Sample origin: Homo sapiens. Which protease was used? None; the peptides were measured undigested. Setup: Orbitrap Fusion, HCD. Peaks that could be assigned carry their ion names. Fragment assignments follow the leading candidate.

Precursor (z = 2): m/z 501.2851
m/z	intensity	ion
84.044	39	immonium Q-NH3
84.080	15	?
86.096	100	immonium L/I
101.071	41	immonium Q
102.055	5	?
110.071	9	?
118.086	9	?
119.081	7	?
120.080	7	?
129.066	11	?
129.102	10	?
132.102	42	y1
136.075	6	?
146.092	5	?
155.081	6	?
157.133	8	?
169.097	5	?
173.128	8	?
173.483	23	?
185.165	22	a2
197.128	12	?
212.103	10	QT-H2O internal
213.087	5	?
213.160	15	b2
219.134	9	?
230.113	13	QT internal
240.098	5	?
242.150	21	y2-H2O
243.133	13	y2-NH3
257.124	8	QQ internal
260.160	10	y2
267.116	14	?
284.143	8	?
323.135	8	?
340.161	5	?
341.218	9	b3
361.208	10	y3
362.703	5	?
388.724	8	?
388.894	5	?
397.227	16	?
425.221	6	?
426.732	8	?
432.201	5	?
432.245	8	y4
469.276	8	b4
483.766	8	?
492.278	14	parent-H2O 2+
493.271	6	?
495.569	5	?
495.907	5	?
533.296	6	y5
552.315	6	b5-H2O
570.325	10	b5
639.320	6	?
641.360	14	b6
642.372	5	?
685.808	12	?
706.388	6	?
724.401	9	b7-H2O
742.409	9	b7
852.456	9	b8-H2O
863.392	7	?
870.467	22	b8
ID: VLQQTATQI (0.99)
PTMs: none
Calculated mass: 1000.5553 Da
Share of listed intensity explained: 60%
Cleavages seen: 7 of 8
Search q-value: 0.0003
Observed mass: 1000.556 Da